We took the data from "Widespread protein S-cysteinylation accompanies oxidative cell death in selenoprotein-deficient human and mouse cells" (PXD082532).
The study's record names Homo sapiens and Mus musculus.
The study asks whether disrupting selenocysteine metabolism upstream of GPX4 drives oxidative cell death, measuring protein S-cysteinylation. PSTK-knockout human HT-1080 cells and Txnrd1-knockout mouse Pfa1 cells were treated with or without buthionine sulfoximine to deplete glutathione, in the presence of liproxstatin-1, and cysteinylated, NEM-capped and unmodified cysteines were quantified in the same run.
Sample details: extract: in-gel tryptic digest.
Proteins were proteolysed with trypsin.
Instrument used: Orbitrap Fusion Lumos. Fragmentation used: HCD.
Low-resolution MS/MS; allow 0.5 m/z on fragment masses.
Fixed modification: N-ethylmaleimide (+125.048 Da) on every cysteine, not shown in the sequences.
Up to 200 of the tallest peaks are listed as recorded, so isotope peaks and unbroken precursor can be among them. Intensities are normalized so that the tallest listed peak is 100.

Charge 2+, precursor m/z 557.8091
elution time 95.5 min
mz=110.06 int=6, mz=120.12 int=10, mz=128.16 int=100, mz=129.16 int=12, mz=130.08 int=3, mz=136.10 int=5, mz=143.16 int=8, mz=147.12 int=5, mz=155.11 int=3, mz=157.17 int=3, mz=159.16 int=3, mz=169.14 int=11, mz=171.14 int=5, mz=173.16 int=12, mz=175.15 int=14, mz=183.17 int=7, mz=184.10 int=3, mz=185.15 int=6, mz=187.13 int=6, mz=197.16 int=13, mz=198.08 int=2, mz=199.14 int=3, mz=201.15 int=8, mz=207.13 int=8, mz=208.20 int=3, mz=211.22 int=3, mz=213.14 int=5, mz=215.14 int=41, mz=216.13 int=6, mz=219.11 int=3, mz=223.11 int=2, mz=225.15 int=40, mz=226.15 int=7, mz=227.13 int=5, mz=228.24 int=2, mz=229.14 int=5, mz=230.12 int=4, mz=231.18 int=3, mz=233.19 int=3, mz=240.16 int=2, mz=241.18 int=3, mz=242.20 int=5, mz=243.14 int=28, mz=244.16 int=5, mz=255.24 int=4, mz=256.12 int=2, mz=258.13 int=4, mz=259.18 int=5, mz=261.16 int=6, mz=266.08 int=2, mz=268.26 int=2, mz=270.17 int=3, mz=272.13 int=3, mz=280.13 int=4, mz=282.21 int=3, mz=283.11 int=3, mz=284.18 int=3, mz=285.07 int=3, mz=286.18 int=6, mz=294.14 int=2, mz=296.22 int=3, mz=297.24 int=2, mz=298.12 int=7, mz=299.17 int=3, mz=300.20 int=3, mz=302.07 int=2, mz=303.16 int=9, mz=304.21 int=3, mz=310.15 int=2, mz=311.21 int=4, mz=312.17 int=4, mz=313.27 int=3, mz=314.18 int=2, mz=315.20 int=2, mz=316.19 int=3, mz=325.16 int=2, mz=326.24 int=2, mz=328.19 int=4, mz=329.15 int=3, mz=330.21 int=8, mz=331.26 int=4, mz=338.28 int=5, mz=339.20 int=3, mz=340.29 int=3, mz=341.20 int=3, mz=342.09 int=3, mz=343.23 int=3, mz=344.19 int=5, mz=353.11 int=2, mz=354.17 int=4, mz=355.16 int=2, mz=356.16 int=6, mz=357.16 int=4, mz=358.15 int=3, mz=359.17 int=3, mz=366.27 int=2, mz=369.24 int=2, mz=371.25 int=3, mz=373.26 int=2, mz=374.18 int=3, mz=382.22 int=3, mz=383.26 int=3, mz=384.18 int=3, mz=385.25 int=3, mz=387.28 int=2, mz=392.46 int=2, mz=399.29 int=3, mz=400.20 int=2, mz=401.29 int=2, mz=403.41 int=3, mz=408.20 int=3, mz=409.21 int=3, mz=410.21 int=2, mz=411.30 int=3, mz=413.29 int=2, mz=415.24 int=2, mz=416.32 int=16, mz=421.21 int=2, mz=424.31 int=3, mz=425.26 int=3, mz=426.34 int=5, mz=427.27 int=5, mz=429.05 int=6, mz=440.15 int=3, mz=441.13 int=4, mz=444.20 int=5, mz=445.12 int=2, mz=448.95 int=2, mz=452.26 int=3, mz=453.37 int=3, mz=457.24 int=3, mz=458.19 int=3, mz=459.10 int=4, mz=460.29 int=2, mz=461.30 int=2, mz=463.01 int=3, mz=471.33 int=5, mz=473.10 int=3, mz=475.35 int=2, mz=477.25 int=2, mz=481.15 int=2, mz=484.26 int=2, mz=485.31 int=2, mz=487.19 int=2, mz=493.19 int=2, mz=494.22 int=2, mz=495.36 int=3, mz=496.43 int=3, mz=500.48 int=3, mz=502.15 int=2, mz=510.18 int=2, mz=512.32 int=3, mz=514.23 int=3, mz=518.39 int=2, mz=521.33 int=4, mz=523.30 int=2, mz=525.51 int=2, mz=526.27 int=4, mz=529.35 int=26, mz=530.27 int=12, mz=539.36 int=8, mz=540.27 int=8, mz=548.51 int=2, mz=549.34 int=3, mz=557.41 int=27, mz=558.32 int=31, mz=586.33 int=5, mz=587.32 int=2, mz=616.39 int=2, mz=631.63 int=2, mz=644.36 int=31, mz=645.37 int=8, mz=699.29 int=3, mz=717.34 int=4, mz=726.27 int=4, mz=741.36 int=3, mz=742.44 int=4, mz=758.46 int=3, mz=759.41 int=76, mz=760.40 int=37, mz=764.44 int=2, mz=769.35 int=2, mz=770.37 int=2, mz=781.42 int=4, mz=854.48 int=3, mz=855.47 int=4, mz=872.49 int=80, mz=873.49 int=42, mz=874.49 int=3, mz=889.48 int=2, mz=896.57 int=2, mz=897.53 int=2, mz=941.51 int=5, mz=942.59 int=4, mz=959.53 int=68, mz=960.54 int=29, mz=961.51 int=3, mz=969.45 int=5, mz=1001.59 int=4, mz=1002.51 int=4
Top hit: (ac)-LSLDDLLQR [85%]
Mods: acetylation on the N-terminus | Error: +0.6 ppm | Cleavages seen: 8 of 8 | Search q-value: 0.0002 | Precursor neutral mass: 1113.604 Da | Stretches of unproven order: none
Assignments:
m/z 128.16: a1
m/z 175.15: y1
m/z 215.14: a2
m/z 225.15: b2-H2O
m/z 243.14: b2
m/z 303.16: y2
m/z 328.19: a3
m/z 416.32: y3
m/z 529.35: y4
m/z 530.27: y4 isotope
m/z 586.33: b5
m/z 587.32: b5 isotope
m/z 644.36: y5
m/z 645.37: y5 isotope
m/z 759.41: y6
m/z 760.40: y6 isotope
m/z 872.49: y7
m/z 873.49: y7 isotope
m/z 959.53: y8
m/z 960.54: y8 isotope